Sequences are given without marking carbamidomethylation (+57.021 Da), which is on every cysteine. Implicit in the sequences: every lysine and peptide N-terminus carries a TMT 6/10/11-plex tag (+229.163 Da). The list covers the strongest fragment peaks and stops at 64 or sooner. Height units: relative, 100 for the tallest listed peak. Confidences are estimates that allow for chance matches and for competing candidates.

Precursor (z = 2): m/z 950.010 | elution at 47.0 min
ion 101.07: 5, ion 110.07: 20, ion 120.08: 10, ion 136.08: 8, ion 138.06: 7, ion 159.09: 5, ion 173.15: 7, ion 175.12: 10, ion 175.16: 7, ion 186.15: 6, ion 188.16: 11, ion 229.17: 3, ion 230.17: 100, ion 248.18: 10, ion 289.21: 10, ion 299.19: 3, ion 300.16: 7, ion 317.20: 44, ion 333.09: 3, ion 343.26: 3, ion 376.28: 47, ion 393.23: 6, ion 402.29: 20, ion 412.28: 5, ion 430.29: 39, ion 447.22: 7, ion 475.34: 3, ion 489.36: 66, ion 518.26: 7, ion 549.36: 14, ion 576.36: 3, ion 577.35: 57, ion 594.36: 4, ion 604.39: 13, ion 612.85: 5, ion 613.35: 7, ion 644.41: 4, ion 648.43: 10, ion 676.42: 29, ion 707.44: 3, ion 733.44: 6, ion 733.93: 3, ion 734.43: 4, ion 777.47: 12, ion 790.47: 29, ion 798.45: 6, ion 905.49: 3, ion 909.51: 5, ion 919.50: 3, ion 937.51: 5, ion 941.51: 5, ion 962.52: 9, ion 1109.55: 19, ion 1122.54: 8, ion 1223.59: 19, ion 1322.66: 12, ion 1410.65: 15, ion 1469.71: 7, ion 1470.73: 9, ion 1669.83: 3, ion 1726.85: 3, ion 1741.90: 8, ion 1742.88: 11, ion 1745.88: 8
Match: SIFVTCGDWDLK
How sure: 99%
Molecular formula: C81[13C]8H137N17[15N]2O24S; Share of listed intensity explained: 73%; Bonds covered: 11 of 11; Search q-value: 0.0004
Interpreted peaks:
imm F	120.08
imm W	159.09
whole tag	230.17
a(1)+	289.21
b(1)+	317.20
internal CGD	333.09
y(1)+	376.28
a(2)+	402.29
b(2)-H2O+	412.28
b(2)+	430.29
y(2)+	489.36
a(3)+	549.36
b(3)+	577.35
y(3)+	604.39
a(4)+	648.43
b(4)+	676.42
b(5)+	777.47
y(4)+	790.47
y(5)+	905.49
a(6)+	909.51
b(6)-H2O+	919.50
b(6)+	937.51
y(6)+	962.52
b(8)+	1109.55
y(7)+	1122.54
y(8)+	1223.59
y(9)+	1322.66
b(10)+	1410.65

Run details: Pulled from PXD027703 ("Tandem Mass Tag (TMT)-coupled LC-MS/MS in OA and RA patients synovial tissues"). This one is from Homo sapiens. Experimental condition: run type: fraction series; material: synovial tissue; mixed groups: rheumatoid arthritis pools and osteoarthritis pools; extract: high pH reversed-phase peptide fraction. The sample was digested using trypsin. Instrument: Q Exactive, HCD.